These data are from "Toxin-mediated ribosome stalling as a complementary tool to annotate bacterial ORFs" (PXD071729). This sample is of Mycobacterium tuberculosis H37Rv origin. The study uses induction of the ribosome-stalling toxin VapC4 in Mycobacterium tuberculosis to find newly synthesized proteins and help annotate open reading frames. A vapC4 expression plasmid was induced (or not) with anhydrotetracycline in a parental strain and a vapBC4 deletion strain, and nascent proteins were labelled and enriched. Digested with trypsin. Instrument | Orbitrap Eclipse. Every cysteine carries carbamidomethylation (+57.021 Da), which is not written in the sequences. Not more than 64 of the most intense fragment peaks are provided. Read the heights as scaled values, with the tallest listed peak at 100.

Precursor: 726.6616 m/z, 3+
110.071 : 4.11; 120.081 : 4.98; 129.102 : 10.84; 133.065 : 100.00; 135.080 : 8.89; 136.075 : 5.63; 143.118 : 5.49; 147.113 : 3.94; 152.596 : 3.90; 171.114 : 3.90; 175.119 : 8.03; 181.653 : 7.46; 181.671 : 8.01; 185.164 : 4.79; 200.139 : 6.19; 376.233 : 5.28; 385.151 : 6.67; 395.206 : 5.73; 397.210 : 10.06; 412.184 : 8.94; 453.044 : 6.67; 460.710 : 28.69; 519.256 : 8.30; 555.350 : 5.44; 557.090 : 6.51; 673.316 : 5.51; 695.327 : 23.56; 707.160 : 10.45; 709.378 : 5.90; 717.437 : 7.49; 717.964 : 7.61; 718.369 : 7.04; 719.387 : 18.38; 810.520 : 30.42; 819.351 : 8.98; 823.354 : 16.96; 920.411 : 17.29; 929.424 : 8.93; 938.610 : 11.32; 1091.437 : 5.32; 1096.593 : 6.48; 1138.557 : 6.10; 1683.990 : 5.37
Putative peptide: AVVDDLAPGMDSSPPSEDYGR
ID confidence: high, 90%
Molecular formula: C91H140N24O36S | Calculated monoisotopic mass: 2176.9583 Da | Cleavages seen: 5 of 20 | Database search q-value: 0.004 | Protein's organism: Mycobacterium tuberculosis | Stretches of unproven order: A1-V2, V3-S13, P15-D18, Y19-G20
Ion assignments:
110.071 : 4.11 = unassigned; 120.081 : 4.98 = unassigned; 129.102 : 10.84 = unassigned; 133.065 : 100.00 = unassigned; 135.080 : 8.89 = unassigned; 136.075 : 5.63 = imm. Y; 143.118 : 5.49 = a2; 147.113 : 3.94 = unassigned; 152.596 : 3.90 = unassigned; 171.114 : 3.90 = b2; 175.119 : 8.03 = y1; 181.653 : 7.46 = unassigned; 181.671 : 8.01 = unassigned; 185.164 : 4.79 = unassigned; 200.139 : 6.19 = unassigned; 376.233 : 5.28 = unassigned; 385.151 : 6.67 = unassigned; 395.206 : 5.73 = y3; 397.210 : 10.06 = internal DLAP; 412.184 : 8.94 = y7^2+; 453.044 : 6.67 = unassigned; 460.710 : 28.69 = y8^2+; 519.256 : 8.30 = unassigned; 555.350 : 5.44 = unassigned; 557.090 : 6.51 = unassigned; 673.316 : 5.51 = unassigned; 695.327 : 23.56 = unassigned; 707.160 : 10.45 = unassigned; 709.378 : 5.90 = unassigned; 717.437 : 7.49 = unassigned; 717.964 : 7.61 = unassigned; 718.369 : 7.04 = unassigned; 719.387 : 18.38 = unassigned; 810.520 : 30.42 = unassigned; 819.351 : 8.98 = unassigned; 823.354 : 16.96 = y7; 920.411 : 17.29 = y8; 929.424 : 8.93 = unassigned; 938.610 : 11.32 = unassigned; 1091.437 : 5.32 = unassigned; 1096.593 : 6.48 = unassigned; 1138.557 : 6.10 = unassigned; 1683.990 : 5.37 = unassigned